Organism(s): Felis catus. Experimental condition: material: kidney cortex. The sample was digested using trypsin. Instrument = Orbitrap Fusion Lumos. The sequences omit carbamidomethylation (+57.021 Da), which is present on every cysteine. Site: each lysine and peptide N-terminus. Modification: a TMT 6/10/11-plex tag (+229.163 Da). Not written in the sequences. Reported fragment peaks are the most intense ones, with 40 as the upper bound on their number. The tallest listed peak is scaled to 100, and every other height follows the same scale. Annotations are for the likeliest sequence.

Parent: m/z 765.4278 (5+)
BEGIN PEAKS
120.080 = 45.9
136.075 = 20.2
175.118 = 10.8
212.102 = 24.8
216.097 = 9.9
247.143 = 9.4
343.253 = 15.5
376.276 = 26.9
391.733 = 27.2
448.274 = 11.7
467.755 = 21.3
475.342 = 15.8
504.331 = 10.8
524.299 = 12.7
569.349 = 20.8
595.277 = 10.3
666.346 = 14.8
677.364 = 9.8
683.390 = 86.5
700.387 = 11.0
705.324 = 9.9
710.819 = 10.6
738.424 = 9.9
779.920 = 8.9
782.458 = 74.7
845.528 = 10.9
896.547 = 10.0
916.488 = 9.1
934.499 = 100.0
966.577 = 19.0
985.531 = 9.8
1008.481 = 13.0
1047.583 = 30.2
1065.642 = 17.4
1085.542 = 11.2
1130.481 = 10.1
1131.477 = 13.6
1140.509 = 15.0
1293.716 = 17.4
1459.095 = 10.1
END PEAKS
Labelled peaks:
m/z 175.118: y1
m/z 700.387: y5
m/z 934.499: y7
m/z 467.755: y7^2
m/z 1047.583: y8
m/z 524.299: y8^2
m/z 1293.716: y10
m/z 343.253: b1
m/z 569.349: b3
m/z 683.390: b4
m/z 782.458: b5
m/z 966.577: b7
m/z 1065.642: b8
m/z 212.102: PN internal
m/z 247.143: VF internal
m/z 120.080: immonium F
First choice: LPENVIAVPNLSEAVQDADLLVFVIPHQFIHR
P(correct): 90%
Runners-up: none found
Mass error: -0.2 ppm
Explained intensity: 63%
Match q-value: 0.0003